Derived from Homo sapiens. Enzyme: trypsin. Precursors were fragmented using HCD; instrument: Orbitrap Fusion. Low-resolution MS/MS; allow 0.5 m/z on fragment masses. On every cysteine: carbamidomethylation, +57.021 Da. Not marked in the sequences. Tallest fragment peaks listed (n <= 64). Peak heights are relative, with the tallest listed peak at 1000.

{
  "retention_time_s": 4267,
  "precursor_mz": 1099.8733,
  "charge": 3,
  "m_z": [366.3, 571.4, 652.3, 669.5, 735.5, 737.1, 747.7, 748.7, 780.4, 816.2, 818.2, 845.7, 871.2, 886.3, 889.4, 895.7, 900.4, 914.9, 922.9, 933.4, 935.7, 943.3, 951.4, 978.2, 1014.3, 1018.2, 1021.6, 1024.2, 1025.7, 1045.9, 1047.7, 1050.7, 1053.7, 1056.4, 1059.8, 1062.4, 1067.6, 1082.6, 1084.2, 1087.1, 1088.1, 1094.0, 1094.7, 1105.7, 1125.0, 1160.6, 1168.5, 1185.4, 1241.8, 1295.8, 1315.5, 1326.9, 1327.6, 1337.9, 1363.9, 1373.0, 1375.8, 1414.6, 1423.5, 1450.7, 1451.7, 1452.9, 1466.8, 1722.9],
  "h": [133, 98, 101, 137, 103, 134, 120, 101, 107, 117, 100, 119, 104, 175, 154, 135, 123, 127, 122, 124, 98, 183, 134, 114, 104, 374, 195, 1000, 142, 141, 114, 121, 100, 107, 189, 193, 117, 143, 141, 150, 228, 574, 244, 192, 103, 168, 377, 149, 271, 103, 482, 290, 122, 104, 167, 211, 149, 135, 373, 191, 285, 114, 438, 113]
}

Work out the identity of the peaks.
1047.7 → y9
818.2 → y14++
951.4 → y16++ +EH
1125.0 → y19++ +EAF
1168.5 → y20++ +S
1241.8 → y21++ +F
1315.5 → y22++ +F
1373.0 → y23++ +D
1423.5 → y24++ +T
1466.8 → y25++ +S
978.2 → y25+++
1062.4 → y27+++ +DH
366.3 → b3 +LDH
669.5 → b6 +STD
816.2 → b7 +F
889.4 → b15++
1160.6 → b20-H2O++
1024.2 → y26+++ or y17++
1094.0 → precursor-H2O+++

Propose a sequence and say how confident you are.
LDHSTDFFSEAFEHNGRPYSLLVYIPSR, confident

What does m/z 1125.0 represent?
m/z 1125.0 represents y19++, namely the last 19 residues (EAFEHNGRPYSLLVYIPSR), charge 2+.

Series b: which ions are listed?
b3, b6, b7 and b15.